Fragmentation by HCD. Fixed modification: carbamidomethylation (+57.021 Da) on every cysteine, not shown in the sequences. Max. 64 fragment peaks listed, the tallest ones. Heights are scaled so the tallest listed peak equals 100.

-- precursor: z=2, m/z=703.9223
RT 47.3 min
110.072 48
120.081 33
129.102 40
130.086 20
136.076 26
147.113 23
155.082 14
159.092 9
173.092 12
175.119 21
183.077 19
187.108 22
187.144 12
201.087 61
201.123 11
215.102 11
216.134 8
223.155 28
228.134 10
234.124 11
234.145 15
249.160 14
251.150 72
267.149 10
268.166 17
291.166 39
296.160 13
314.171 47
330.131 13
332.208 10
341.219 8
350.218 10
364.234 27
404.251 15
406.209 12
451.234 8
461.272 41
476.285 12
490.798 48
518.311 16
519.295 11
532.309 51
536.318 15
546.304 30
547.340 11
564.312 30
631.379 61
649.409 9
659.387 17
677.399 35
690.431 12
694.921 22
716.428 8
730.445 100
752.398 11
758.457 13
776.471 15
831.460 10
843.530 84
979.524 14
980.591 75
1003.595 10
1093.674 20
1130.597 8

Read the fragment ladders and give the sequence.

The precursor is at m/z 703.9223, its charge is 2+, and its neutral mass is 1405.830 Da.

y series | from C-terminus | start H2O + H+ (19.018):
y1 147.113: +128.095 = K
y2 234.145: +87.032 = S
y3 291.166: +57.021 = G
y4 404.251: +113.085 = L/I
y5 461.272: +57.021 = G
y6 532.309: +71.037 = A
y7 631.379: +99.070 = V
y8 730.445: +99.066 = V
y9 843.530: +113.085 = L/I
y10 980.591: +137.061 = H
y11 1093.674: +113.083 = L/I
Whole peptide (MH+) minus the last y ion: 313.16 = an unassigned stretch

Here is the b series, read from the N-terminus and starting from a proton (1.007):
b2 201.087: +200.080 = maybe A + E; order not shown
b3 314.171: +113.084 = L/I
b5 564.312: +250.141 = maybe H + L/I; order not shown
b6 677.399: +113.087 = L/I
b7 776.471: +99.072 = V
b(n) 1003.595: +227.124 = maybe A + R, or L/I + N, or Q + V; order not shown

Result: [200.080 Da]LLHLVVAGLGSK, incomplete where a mass is shown. Leu and Ile weigh the same, so both are written L.

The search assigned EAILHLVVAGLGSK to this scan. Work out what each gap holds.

200.080 = EA (calculated 200.080)
Whole peptide: calculated 1405.829 Da, measured 1405.830.

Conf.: 99%
Assigned peaks: immonium H at 110.072; y1-H2O at 129.102; y1-NH3 at 130.086; y1 at 147.113; a2 at 173.092; b2-H2O at 183.077; b2 at 201.087; y2-H2O at 216.134; internal LH-CO at 223.155; internal VAG at 228.134; y2 at 234.145; internal LH at 251.150; y3 at 291.166; b3-H2O at 296.160; b3 at 314.171; internal VAGL at 341.219; internal HLV at 350.218; internal ILH at 364.234; y4 at 404.251; y5 at 461.272; y10^2 at 490.798; y6 at 532.309; a5 at 536.318; b5-H2O at 546.304; y11^2 at 547.340; b5 at 564.312; y7 at 631.379; b6-H2O at 659.387; b6 at 677.399; precursor-H2O^2 at 694.921; y8 at 730.445; b7-H2O at 758.457; b7 at 776.471; y9 at 843.530; y10 at 980.591; b10 at 1003.595; y11 at 1093.674